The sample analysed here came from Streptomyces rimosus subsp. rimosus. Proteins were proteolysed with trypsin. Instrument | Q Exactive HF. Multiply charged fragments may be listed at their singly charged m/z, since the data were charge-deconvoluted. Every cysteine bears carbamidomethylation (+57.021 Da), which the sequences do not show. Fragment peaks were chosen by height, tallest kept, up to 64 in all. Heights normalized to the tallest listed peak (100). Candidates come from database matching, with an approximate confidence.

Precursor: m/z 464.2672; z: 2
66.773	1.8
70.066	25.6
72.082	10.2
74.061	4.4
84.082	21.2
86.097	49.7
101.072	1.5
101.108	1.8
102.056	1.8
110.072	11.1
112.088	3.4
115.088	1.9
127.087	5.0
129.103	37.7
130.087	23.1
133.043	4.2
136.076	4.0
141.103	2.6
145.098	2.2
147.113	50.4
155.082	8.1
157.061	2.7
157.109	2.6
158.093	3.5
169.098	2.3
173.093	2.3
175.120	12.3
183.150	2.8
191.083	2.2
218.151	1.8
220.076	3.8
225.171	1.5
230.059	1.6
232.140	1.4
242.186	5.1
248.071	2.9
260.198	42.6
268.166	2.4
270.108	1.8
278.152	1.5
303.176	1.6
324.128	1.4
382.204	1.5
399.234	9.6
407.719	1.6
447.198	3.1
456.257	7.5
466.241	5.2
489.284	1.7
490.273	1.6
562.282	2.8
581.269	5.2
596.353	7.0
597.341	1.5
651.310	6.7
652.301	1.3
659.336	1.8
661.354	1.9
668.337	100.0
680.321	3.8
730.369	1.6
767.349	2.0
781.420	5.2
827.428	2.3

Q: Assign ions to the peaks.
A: y1 +K = 147.11; y2 +I = 260.20; b3 +RIE = 399.23; b4 +G = 456.26; b6 +PD = 668.34; b7 +I = 781.42; y1-H2O = 129.10; y1-NH3 = 130.09; y2-H2O = 242.19; b3-NH3 = 382.20; b6-NH3 = 651.31; internal GP-CO = 127.09; internal GP = 155.08; internal GPD = 270.11; imm(P) = 70.07; imm(K-NH3) = 84.08; imm(L/I) = 86.10; imm(K) = 101.11; imm(E) = 102.06; imm(R-NH3) = 112.09

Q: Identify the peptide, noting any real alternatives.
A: RIEGPDIK
Assignment confidence: good, 95%
Other contenders: none in contention

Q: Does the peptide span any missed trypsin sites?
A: The chain stayed uncut after R1, which makes 1.